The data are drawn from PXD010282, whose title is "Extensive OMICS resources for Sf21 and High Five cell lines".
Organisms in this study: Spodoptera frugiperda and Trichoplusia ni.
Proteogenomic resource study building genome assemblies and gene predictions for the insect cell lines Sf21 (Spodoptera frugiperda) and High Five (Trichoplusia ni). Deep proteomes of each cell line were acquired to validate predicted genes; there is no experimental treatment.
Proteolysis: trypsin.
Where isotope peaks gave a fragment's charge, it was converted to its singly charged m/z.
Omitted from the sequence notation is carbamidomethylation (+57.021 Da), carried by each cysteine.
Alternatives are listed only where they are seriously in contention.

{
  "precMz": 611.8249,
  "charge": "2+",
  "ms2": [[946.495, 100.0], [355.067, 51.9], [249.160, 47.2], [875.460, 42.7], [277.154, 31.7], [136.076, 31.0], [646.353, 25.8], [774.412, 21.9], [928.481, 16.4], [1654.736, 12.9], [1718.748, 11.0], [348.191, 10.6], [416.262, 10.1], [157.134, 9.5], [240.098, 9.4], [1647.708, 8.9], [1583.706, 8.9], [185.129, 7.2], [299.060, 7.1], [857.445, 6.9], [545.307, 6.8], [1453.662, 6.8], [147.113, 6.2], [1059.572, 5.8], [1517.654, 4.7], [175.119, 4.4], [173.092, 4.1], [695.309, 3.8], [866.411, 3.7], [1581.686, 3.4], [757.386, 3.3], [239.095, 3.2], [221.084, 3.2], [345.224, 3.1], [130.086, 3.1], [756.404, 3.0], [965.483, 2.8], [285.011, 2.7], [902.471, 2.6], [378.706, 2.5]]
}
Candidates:
- YLATQTEAGIR	secure
Mods: none
Formula: C53H87N15O18
Calculated monoisotopic mass: 1221.6354 Da
Matched intensity: 72%
Bond coverage: 9 of 10
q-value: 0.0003
Protein's organism: Trichoplusia ni
Measured neutral mass: 1221.635 Da
Stretches of unproven order: G9-I10
Peak identities: 136.076: Y immonium; 157.134: internal LA-28; 173.092: internal AT; 175.119: y1; 185.129: internal LA; 249.160: a2; 277.154: b2; 345.224: y3; 348.191: b3; 378.706: y7-18^2; 416.262: y4; 545.307: y5; 646.353: y6; 756.404: y7-18; 757.386: y7-17; 774.412: y7; 857.445: y8-18; 875.460: y8; 928.481: y9-18; 946.495: y9; 1059.572: y10